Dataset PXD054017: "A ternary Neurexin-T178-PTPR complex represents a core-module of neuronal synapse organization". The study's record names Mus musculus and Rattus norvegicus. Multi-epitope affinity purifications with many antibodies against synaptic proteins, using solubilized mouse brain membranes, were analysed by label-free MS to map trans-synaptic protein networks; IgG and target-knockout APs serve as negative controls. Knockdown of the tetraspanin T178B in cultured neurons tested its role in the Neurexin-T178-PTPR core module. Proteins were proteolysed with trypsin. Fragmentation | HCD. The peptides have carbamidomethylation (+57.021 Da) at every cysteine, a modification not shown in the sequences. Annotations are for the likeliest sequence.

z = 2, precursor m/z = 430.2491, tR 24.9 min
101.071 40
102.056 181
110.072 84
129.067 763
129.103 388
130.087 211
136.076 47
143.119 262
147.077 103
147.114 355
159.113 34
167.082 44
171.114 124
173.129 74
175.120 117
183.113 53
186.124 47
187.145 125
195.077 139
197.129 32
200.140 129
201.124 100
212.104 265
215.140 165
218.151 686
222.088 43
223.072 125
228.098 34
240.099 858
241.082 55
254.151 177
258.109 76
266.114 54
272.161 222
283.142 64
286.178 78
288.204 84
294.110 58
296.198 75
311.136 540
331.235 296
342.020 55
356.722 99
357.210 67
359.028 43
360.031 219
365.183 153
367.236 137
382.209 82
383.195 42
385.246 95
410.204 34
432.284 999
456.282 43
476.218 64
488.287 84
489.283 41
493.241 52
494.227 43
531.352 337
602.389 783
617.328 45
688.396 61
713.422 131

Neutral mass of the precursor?
858.484 Da = 2 × (m/z − 1.00728).

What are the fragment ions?
mz,ion
147.114,y(1) +K
218.151,y(2) +A
331.235,y(3) +L
432.284,y(4) +T
531.352,y(5) +V
602.389,y(6) +A
258.109,b(2) +EQ
129.103,y(1)-H2O
130.087,y(1)-NH3
200.140,y(2)-H2O
201.124,y(2)-NH3
713.422,y(7)-NH3
356.722,y(7)-H2O++
240.099,b(2)-H2O
241.082,b(2)-NH3
311.136,b(3)-H2O
410.204,b(4)-H2O
102.056,a(1)
143.119,int(AV-CO)
171.114,int(AV)
187.145,int(TL-CO)
197.129,int(TL-H2O)
215.140,int(TL)
254.151,int(AVT-H2O)
272.161,int(AVT)
286.178,int(TLA)
385.246,int(AVTL)
101.071,Q immonium

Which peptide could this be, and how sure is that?
EQAVTLAK
Certainty: firm

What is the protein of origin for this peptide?
Succinate--CoA ligase [ADP-forming] subunit beta, mitochondrial (Sucla2, A0A8I6A1U8, Rattus norvegicus), residues 219 to 226 (not unique: other genes encoding it, 1).